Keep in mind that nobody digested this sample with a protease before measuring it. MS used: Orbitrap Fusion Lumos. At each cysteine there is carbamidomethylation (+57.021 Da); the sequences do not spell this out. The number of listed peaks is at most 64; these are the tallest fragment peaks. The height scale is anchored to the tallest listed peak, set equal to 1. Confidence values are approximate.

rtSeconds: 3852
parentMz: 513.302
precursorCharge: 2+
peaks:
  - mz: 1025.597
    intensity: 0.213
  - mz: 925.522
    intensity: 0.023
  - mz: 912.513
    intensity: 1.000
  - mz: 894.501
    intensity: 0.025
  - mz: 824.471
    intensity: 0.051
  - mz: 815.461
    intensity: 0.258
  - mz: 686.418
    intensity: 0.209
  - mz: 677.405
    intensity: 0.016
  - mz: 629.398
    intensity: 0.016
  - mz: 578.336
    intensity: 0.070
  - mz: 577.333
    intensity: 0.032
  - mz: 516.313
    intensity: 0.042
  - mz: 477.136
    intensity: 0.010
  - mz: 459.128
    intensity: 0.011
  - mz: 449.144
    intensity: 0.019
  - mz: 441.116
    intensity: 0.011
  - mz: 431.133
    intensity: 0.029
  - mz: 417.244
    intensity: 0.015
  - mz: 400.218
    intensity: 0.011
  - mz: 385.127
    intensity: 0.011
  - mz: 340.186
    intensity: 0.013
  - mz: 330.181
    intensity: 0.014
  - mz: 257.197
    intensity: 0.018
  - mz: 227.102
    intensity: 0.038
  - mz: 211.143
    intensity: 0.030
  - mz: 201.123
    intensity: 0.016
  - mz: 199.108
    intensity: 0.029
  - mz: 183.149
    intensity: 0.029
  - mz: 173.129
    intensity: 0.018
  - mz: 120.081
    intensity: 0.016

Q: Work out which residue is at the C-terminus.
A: R = arginine.

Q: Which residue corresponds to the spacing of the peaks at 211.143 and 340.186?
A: The difference is 129.043, which corresponds to glutamate (E), residue mass 129.043.

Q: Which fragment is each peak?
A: y_3 +EIR 417.244, y_4 +V 516.313, y_5 +I 629.398, y_6 +G 686.418, y_7 +E 815.461, y_8 +P 912.513, b_2 +LP 211.143, b_3 +E 340.186, y_3-17 400.218, y_8-18 894.501, a_2 183.149, parent 1025.597, internal PE-28 199.108, internal PE 227.102

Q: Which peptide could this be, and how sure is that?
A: LPEGIVEIR
Estimated confidence: 99%